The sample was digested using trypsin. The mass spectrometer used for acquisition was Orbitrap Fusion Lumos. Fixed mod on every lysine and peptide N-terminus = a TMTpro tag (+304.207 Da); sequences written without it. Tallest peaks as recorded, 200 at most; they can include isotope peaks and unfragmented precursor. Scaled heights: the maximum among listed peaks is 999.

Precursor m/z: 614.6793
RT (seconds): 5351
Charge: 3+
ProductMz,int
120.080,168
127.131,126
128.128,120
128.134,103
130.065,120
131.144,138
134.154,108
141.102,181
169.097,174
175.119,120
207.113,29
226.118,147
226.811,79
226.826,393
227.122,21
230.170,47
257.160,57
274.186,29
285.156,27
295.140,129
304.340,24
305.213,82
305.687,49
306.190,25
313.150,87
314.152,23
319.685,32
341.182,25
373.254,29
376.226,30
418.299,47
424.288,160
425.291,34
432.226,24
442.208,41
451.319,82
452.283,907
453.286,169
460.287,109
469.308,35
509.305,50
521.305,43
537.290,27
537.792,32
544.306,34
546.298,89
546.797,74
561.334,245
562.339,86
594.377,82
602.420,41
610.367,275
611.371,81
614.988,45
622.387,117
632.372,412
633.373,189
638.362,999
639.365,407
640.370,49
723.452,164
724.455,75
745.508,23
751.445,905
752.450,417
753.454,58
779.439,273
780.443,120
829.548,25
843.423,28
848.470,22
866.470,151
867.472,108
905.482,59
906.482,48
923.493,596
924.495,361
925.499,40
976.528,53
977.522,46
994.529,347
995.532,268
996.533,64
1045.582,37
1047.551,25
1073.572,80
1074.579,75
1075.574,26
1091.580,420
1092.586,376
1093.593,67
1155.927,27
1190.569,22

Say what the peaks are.
175.119 y1, 274.186 y2, 373.254 y3, 460.287 y4, 561.334 y5, 632.372 y6, 779.439 y7, 866.470 y8, 923.493 y9, 994.529 y10, 1091.580 y11, 546.298 y11++, 452.283 b1, 638.362 b2, 751.445 b3, 257.160 y2-NH3, 544.306 y5-NH3, 905.482 y9-H2O, 976.528 y10-H2O, 1073.572 y11-H2O, 537.290 y11-H2O++, 1045.582 b7-H2O, 424.288 a1, 610.367 a2, 723.452 a3, 141.102 int PA-CO, 169.097 int PA, 226.118 int PAG, 313.150 int PAGS, 120.080 Imm-F, 305.213 cleaved tag, 127.131 tag reporter, 128.128 tag reporter, 128.134 tag reporter, 131.144 tag reporter, 134.154 tag reporter, 227.122 int PAG isotope, 314.152 int PAGS isotope, 425.291 a1 isotope, 453.286 b1 isotope, 537.792 y11-H2O++ isotope, 546.797 y11++ isotope, 562.339 y5 isotope, 611.371 a2 isotope, 633.373 y6 isotope, 639.365 b2 isotope, 640.370 b2 2nd isotope, 724.455 a3 isotope, 752.450 b3 isotope, 753.454 b3 2nd isotope, 780.443 y7 isotope, 867.472 y8 isotope, 906.482 y9-H2O isotope, 924.495 y9 isotope, 925.499 y9 2nd isotope, 995.532 y10 isotope, 996.533 y10 2nd isotope, 1074.579 y11-H2O isotope, 1075.574 y11-H2O 2nd isotope, 1092.586 y11 isotope, 1093.593 y11 2nd isotope

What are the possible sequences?
FWLPAGSFATSVVR
Match probability: 0.99